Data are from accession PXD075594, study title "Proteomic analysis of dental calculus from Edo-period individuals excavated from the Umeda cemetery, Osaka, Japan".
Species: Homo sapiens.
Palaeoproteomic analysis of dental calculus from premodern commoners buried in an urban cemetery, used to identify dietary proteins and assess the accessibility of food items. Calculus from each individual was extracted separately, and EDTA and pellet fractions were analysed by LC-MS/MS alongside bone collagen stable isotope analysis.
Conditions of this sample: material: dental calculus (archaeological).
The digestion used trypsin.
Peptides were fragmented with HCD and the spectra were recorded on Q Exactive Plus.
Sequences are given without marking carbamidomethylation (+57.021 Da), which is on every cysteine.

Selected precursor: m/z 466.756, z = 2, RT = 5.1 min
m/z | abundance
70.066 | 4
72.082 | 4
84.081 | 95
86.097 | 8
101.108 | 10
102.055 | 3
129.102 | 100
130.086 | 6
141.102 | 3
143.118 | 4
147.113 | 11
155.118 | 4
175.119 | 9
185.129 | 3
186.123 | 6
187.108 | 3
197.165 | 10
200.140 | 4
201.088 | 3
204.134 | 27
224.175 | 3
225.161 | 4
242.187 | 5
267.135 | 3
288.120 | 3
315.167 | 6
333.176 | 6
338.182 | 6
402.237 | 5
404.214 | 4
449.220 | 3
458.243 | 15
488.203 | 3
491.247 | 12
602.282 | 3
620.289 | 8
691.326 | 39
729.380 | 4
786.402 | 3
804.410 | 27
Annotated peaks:
* 147.11 = y1
* 204.13 = y2
* 333.18 = y3
* 404.21 = y4
* 491.25 = y5
* 620.29 = y6
* 691.33 = y7
* 804.41 = y8
* 242.19 = b2
* 729.38 = b7
* 786.40 = b8
* 129.10 = y1-H2O
* 130.09 = y1-NH3
* 186.12 = y2-H2O
* 187.11 = y2-NH3
* 315.17 = y3-H2O
* 602.28 = y6-H2O
* 224.18 = b2-H2O
* 225.16 = b2-NH3
* 101.11 = a1
* 458.24 = precursor-NH3++
* 185.13 = internal LA
* 201.09 = internal AE
* 288.12 = internal AES
* 84.08 = imm. K-NH3
* 86.10 = imm. L/I
* 102.06 = imm. E
Matches:
* KLAESAQ[+0.9840]GK (prob. 99%)
Modified residues: deamidation on Q7
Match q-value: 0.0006
Organism: Homo sapiens
Residues whose order the peaks leave open: none